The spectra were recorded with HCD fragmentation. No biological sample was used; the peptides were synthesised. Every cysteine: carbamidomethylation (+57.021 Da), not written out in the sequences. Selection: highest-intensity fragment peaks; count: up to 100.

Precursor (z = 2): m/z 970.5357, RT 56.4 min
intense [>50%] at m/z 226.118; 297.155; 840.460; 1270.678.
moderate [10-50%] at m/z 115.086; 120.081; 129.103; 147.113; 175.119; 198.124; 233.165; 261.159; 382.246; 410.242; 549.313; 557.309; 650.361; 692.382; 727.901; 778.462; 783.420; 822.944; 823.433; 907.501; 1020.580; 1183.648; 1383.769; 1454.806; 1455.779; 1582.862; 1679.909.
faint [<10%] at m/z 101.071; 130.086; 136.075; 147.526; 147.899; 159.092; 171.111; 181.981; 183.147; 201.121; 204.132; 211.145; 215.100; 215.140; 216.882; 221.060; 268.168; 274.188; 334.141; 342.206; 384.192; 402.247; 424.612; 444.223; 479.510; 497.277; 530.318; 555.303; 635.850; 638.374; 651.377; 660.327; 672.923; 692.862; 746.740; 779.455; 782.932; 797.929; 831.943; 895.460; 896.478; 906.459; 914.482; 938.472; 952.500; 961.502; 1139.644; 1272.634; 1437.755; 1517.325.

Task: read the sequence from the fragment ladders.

Converting the precursor at m/z 970.5357 (2+) to neutral mass gives 1939.057 Da.

y-ion series, C-terminus onward, starting at 19.018 (water plus a proton):
y1 175.119: +156.101 = R
y2 274.188: +99.069 = V
y3 402.247: +128.059 = Q
y4 549.313: +147.066 = F
y5 650.361: +101.048 = T
y6 778.462: +128.101 = K
y7 907.501: +129.039 = E
y8 1020.580: +113.079 = L/I
y9 1183.648: +163.068 = Y
y10 1270.678: +87.030 = S
y11 1383.769: +113.091 = L/I
y12 1454.806: +71.037 = A
y13 1582.862: +128.056 = Q
y14 1679.909: +97.047 = P
Subtract the last y ion from the whole peptide (MH+): 260.16 = possibly F + L/I (order not shown)

b series (read from the N-terminus; start 1.007, a proton):
b2 261.159: +260.152 = possibly F + L/I (order not shown)
b? 557.309: +296.150 = residues not identified by this step

Result: [gap 260.152]PQALSYLEKTFQVR, incomplete where a mass is shown. Read L as L or I.

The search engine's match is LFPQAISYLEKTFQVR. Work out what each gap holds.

Gap 260.152 -> LF (260.152)
Whole peptide: calculated 1939.057 Da, measured 1939.057.

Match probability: 99%
Assignments: 101.071 (imm Q) | 120.081 (imm F) | 136.075 (imm Y) | 175.119 (y1+) | 198.124 (int. PQ-CO) | 226.118 (int. PQ) | 233.165 (a2+) | 261.159 (b2+) | 274.188 (y2+) | 297.155 (int. PQA) | 402.247 (y3+) | 410.242 (int. PQAI) | 444.223 (int. FPQA) | 549.313 (y4+) | 557.309 (b5+) | 635.850 (y10++) | 650.361 (y5+) | 692.382 (y11++) | 727.901 (y12++) | 778.462 (y6+) | 782.932 (y13-H2O++) | 783.420 (y13-NH3++) | 831.943 (y14-NH3++) | 840.460 (y14++) | 907.501 (y7+) | 1020.580 (y8+) | 1183.648 (y9+) | 1270.678 (y10+) | 1383.769 (y11+) | 1437.755 (y12-NH3+) | 1454.806 (y12+) | 1582.862 (y13+) | 1679.909 (y14+)